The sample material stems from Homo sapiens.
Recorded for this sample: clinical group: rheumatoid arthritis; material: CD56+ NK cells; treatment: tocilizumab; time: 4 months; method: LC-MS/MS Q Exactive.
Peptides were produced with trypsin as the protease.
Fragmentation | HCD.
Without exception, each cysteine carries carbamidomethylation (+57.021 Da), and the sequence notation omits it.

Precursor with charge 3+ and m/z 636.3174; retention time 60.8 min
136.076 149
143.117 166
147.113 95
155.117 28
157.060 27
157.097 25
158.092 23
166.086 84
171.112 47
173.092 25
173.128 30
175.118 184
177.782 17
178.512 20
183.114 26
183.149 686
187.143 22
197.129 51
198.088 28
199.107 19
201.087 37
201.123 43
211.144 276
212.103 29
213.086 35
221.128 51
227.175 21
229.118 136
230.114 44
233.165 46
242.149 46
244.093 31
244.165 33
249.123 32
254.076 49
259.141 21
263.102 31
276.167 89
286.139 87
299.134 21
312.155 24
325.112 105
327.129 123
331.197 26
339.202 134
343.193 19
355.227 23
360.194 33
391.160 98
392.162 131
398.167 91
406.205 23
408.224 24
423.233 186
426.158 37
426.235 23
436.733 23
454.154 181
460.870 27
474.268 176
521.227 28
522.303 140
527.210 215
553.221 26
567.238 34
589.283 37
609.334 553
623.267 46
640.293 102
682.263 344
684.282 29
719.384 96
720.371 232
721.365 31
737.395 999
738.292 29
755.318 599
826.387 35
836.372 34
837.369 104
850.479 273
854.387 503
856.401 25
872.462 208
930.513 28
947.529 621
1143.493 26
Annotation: 158.092 y1-NH3; 175.118 y1; 259.141 y2-NH3; 276.167 y2; 312.155 int DVP; 339.202 int PIQ; 360.194 y6-H2O++; 406.205 y3-NH3; 423.233 y3; 426.235 int PIQS; 474.268 y8++; 522.303 y4; 609.334 y5; 719.384 y6-H2O; 720.371 y6-NH3; 737.395 y6; 850.479 y7; 930.513 y8-NH3; 947.529 y8
Call: (ac)-M(ox)ENAELDVPIQSVFTR
Est. probability: 0.90
Modified residues: acetylation on the N-terminus and oxidation on M1
Monoisotopic mass: 1905.9142 Da
Precursor error: +8.5 ppm
Share of listed intensity explained: 39%
Bond coverage: 8 of 15
Protein match: Thrombospondin-1 (THBS1, P07996)
Location: 174-189
Species: Homo sapiens
Precursor neutral mass: 1905.930 Da